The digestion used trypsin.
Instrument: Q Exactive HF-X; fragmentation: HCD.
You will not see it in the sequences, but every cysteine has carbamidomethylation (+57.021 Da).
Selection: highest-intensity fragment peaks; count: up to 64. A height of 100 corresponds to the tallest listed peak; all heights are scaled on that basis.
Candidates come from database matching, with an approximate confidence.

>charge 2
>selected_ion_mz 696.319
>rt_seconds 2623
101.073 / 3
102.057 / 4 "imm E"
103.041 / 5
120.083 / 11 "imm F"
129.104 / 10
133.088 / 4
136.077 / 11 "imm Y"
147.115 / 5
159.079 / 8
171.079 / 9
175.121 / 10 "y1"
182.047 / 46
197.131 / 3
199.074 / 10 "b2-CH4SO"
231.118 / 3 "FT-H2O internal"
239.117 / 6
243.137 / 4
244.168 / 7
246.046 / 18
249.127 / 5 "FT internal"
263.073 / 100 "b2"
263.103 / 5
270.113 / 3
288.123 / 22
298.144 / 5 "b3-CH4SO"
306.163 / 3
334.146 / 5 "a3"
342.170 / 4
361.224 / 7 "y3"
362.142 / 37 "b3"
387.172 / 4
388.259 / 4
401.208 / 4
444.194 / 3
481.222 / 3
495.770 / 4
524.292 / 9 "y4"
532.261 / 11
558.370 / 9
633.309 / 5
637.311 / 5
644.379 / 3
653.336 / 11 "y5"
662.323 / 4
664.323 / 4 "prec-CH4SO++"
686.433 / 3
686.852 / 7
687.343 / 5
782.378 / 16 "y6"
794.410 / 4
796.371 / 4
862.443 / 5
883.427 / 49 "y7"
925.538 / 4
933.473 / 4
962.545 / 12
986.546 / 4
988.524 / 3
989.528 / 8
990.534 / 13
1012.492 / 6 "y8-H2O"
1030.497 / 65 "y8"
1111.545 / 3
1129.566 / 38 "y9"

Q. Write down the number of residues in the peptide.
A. Peptide length = 11 residues.

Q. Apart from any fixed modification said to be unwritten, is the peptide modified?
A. Yes, report oxidation on M2.

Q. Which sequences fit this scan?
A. DM(+15.99)VFTEEYSVR (firm, 99%)

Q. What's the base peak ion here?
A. Peak at m/z 263.073, assigned b2: the first 2 residues (DM), charge 1+.